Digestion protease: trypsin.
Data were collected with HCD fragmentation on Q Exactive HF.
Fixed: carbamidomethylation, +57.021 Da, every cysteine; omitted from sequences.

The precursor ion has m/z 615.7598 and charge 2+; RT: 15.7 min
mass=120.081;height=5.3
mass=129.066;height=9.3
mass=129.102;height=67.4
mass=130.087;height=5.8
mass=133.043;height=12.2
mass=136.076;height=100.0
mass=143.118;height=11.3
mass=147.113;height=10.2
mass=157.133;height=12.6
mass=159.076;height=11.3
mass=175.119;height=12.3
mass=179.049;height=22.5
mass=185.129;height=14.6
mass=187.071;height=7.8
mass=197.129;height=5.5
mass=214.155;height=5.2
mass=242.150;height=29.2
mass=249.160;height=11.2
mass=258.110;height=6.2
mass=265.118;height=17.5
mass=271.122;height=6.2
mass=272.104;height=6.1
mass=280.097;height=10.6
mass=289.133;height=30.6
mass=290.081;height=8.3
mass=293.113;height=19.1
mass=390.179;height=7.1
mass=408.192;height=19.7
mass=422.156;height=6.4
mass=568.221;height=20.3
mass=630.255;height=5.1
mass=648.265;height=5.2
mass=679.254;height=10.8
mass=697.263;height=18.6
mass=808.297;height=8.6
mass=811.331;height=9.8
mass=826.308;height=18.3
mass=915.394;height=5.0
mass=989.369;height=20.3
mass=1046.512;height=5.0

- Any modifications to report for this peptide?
  None.

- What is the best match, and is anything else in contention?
  AGIYEECKTC
Assignment confidence: 99%
Other contenders: n/a

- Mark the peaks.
  179.049 y1, 280.097 y2, 408.192 y3, 568.221 y4, 697.263 y5, 826.308 y6, 989.369 y7, 129.066 b2, 242.150 b3, 390.179 y3-H2O, 679.254 y5-H2O, 808.297 y6-H2O, 214.155 a3, 265.118 internal YE-CO, 289.133 internal CK, 290.081 internal EC, 293.113 internal YE, 422.156 internal YEE, 133.043 imm C(cam), 136.076 imm Y

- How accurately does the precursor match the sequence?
  Error -0.5 ppm vs. calculated m/z 615.7601.

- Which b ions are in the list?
  b2 and b3.